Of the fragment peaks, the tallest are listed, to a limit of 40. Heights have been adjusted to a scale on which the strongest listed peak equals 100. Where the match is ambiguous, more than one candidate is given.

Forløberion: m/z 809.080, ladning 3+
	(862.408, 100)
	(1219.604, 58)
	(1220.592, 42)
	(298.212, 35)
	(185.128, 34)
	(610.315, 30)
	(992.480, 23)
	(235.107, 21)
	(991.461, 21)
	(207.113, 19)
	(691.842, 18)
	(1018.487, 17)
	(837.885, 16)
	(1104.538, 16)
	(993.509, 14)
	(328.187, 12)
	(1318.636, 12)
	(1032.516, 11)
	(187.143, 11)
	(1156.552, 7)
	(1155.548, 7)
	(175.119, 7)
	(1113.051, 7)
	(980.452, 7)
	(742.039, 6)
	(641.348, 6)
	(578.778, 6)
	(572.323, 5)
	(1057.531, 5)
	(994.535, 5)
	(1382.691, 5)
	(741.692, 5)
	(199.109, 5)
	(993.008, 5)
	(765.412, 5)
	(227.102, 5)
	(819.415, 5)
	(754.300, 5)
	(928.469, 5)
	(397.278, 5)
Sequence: AIQEGANSIVSSLHQAAAAAC(cam)LSR (60%); else another sequence or form (40%)
Annotation: y1 = 175.119, b2 = 185.128, y8 = 819.415, y18 2+ = 928.469
Probable co-eluting peptide: AILVDLEPGTMDSVR [z=2] - b3 = 298.212, b4 = 397.278, y8 = 862.408, y10 = 1104.538, y12 = 1318.636

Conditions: The study's record names Homo sapiens and Mus musculus. Sample conditions: material: fetal cortex; time: third trimester; extract: postsynaptic density fraction. The protease here was trypsin. Precursors were fragmented using HCD; instrument: Q Exactive.